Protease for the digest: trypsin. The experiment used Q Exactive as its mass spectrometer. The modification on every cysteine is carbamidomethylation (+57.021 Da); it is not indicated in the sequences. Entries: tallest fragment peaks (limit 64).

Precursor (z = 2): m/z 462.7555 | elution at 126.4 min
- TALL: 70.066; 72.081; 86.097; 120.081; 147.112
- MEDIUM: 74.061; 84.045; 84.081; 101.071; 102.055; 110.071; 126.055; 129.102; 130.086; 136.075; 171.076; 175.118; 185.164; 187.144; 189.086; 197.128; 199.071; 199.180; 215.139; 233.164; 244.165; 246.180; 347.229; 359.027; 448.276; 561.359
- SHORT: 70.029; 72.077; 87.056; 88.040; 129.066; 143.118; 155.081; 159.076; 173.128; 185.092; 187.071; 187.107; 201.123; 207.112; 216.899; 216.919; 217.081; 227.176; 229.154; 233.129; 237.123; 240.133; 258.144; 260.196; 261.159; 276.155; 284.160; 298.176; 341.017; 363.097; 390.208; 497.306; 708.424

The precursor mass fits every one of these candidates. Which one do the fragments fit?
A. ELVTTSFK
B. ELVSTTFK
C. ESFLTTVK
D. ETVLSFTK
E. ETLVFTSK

Which one? C, ESFLTTVK. Looking at matched b and y ions, we get 1 for A, 1 for B, 7 for C, 2 for D and 1 for E.

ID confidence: near certain, 99%
Fragment matches:
72.081: imm. V
74.061: imm. T
84.045: imm. E-H2O
84.081: imm. K-NH3
86.097: imm. L/I
102.055: a1
120.081: imm. F
129.102: y1-H2O
130.086: y1-NH3
147.112: y1
173.128: internal TV-CO
187.144: internal LT-CO
189.086: a2
197.128: internal LT-H2O
199.071: b2-H2O
201.123: internal TV
215.139: internal LT
217.081: b2
229.154: y2-NH3
233.164: internal FL-CO
246.180: y2
261.159: internal FL
347.229: y3
448.276: y4
561.359: y5
708.424: y6